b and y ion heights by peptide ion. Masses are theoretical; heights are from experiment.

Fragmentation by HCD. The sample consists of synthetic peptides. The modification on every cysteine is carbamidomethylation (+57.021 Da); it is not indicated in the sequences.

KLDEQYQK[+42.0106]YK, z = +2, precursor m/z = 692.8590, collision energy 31
147.113 30 y1
242.186 17 b2
310.176 46 y2
357.213 23 b3
480.282 49 y3
486.256 7 b4
538.275 11 b8^2
608.340 25 y4
614.314 8 b5
628.812 3 y9^2
771.404 44 y5
777.378 13 b6
899.462 24 y6
905.436 21 b7
1028.505 35 y7
1075.542 24 b8
1143.532 100 y8
1238.605 11 b9
1256.616 61 y9

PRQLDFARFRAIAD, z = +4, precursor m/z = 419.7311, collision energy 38
127.584 2 b2^2
134.045 40 y1
191.614 15 b3^2
205.082 21 y2
248.156 2 b4^2
254.161 100 b2
305.669 11 b5^2
382.220 54 b3
389.203 2 y4
424.741 2 y7^2
429.907 34 b10^3
453.586 11 b11^3
460.259 17 y8^2
491.281 5 b12^3
492.772 1 b8^2
495.304 6 b4
514.960 1 b13^3
526.955 14 y13^3
533.793 93 y9^2
545.304 4 y5
566.307 3 b9^2
591.307 45 y10^2
610.331 21 b5
644.357 2 b10^2
647.849 7 y11^2
679.876 4 b11^2
692.373 10 y6
711.878 2 y12^2
736.418 1 b12^2
757.399 1 b6

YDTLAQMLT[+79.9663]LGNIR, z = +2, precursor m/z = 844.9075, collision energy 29
175.119 21 y1
279.098 47 b2
288.203 17 y2
380.145 100 b3
402.246 14 y3
459.267 98 y4
493.229 18 b4
564.266 29 b5
572.352 49 y5
692.325 22 b6
753.365 19 y6
823.365 13 b7
866.450 30 y7
997.490 37 y8
1125.549 14 y9
1196.586 69 y10
1309.670 12 y11

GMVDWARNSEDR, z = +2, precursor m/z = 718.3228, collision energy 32
175.119 73 y1
189.069 17 b2
288.138 5 b3
290.146 27 y2
403.165 4 b4
506.221 5 y4
509.232 3 b9^2
517.244 100 y8^2
574.758 4 y9^2
620.263 8 y5
624.292 3 y10^2
689.812 3 y11^2
816.382 3 b7
1017.457 4 b9
1146.500 16 b10
1261.527 40 b11

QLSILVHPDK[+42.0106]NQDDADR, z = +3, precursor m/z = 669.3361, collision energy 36
175.119 30 y1
242.150 8 b2
329.182 3 b3
361.183 32 y3
476.210 22 y4
591.237 15 y5
608.265 31 y10^2
676.795 16 y11^2
719.295 4 y6
726.329 4 y12^2
782.871 10 y13^2
833.338 9 y7
839.413 2 y14^2
882.929 12 y15^2
1003.444 20 y8
1118.471 16 y9
1215.524 100 y10
1352.583 10 y11

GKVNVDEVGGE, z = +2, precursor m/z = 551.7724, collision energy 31
148.060 100 y1
186.124 12 b2
205.082 64 y2
262.103 43 y3
285.192 6 b3
361.172 19 y4
371.690 4 b7^2
399.235 12 b4
498.303 24 b5
613.330 14 b6
742.373 47 b7
841.441 46 b8
898.463 21 b9
955.484 27 b10

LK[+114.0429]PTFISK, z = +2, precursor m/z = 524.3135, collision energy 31
147.113 4 y1
234.145 11 y2
347.229 5 y3
356.229 11 b2
467.771 8 y7^2
494.297 4 y4
595.345 2 y5
692.398 100 y6
701.398 4 b5
814.482 2 b6
934.536 4 y7

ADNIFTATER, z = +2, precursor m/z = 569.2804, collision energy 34
175.119 12 y1
187.071 14 b2
301.114 37 b3
304.162 2 y2
405.209 6 y3
414.198 4 b4
476.246 13 y4
577.294 44 y5
724.362 100 y6
837.446 11 y7
951.489 5 y8

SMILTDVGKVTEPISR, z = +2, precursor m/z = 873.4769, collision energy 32
175.119 16 y1
219.080 90 b2
262.151 6 y2
332.164 90 b3
445.248 19 b4
472.288 65 y4
543.319 6 y10^2
546.296 6 b5
600.833 6 y11^2
601.330 16 y5
651.357 23 y12^2
661.323 10 b6
702.378 42 y6
707.899 32 y13^2
760.391 6 b7
764.441 19 y14^2
801.446 45 y7
817.412 3 b8
929.541 19 y8
986.563 100 y9
1044.576 6 b10
1085.631 45 y10
1200.658 39 y11
1274.666 3 b12
1301.706 58 y12
1414.790 26 y13
1527.874 3 y14

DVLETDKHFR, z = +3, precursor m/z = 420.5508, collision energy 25
175.119 2 y1
215.103 12 b2
230.127 1 y3^2
294.174 2 y4^2
322.187 3 y2
402.212 13 y6^2
459.246 7 y3
466.733 22 y7^2
523.275 100 y8^2
572.809 1 y9^2
587.341 4 y4
702.368 3 y5
803.416 10 y6
932.458 2 y7